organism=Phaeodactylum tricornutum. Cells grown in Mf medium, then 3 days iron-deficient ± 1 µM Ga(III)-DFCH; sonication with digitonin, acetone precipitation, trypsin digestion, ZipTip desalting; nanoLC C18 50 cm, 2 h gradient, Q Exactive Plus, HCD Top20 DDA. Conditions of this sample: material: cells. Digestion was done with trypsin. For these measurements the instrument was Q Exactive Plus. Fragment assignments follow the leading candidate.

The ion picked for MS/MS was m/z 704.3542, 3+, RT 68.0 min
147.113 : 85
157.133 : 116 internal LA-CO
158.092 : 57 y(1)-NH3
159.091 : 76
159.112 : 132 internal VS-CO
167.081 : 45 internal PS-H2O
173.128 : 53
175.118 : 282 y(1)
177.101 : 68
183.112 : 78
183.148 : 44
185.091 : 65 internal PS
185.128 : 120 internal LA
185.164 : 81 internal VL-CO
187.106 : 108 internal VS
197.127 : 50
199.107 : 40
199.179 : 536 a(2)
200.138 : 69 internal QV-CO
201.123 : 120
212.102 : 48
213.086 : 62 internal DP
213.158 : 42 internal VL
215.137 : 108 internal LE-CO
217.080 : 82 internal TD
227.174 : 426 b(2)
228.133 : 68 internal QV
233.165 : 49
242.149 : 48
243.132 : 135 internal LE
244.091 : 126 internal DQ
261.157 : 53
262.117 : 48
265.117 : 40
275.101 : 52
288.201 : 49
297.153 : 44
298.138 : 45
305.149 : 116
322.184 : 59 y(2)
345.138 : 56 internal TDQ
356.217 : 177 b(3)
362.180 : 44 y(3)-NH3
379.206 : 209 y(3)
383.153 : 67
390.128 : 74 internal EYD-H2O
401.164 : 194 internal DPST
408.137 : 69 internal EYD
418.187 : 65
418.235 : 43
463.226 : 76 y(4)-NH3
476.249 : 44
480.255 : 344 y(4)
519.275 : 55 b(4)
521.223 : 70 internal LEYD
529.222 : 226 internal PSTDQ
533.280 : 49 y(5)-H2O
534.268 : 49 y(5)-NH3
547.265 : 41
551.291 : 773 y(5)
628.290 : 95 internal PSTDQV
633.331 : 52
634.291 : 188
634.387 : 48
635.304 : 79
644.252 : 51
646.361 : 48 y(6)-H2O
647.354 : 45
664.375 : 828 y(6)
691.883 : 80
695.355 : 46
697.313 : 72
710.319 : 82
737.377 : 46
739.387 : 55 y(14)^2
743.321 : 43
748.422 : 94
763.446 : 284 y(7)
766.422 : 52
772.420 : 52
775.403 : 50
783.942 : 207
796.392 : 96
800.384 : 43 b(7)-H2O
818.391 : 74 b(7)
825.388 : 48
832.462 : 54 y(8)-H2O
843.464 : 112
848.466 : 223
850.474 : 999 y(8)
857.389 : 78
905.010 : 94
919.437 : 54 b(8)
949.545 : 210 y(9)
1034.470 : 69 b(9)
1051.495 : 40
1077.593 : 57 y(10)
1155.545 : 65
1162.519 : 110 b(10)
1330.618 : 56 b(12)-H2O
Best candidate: ILEYDPSTDQVSVLATGFR
Certainty: 0.90
Modified residues: none | Calculated monoisotopic mass: 2110.0582 Da | Mass error: -8.3 ppm | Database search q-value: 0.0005 | Protein: Strictosidine synthase conserved region domain-containing protein (PHATRDRAFT_44479, B7FU94) | Position in protein: 275-293 | Taxon: Phaeodactylum tricornutum